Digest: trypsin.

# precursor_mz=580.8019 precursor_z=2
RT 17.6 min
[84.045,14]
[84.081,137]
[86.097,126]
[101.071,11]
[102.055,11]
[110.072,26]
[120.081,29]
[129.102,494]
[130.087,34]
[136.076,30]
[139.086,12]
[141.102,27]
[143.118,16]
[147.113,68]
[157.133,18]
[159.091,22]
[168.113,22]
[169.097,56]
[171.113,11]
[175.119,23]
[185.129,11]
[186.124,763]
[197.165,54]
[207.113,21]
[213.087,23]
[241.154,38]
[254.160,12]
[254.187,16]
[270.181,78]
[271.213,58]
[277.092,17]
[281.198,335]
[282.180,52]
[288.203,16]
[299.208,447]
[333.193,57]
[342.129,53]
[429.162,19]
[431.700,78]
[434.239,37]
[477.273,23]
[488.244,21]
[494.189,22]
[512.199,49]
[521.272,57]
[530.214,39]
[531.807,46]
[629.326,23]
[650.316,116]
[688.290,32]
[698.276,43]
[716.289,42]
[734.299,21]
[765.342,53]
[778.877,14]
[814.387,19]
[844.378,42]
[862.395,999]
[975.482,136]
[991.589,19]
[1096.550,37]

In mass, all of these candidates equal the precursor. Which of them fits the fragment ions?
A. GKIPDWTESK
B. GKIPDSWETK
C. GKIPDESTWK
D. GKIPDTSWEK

Answer: C (GKIPDESTWK).

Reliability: almost certain
Explained peaks: imm(E-H2O) (84.045); imm(K-NH3) (84.081); imm(L/I) (86.097); imm(E) (102.055); y1-H2O+ (129.102); y1-NH3+ (130.087); y1+ (147.113); imm(W) (159.091); b2-H2O+ (168.113); b2-NH3+ (169.097); b2+ (186.124); PD internal (213.087); a3+ (271.213); b3-H2O+ (281.198); b3-NH3+ (282.180); b3+ (299.208); y2+ (333.193); PDE internal (342.129); PDES internal (429.162); y7++ (431.700); y3+ (434.239); y8++ (488.244); y4+ (521.272); y5+ (650.316); PDESTW internal (716.289); y6+ (765.342); y7-H2O+ (844.378); y7+ (862.395); y8+ (975.482)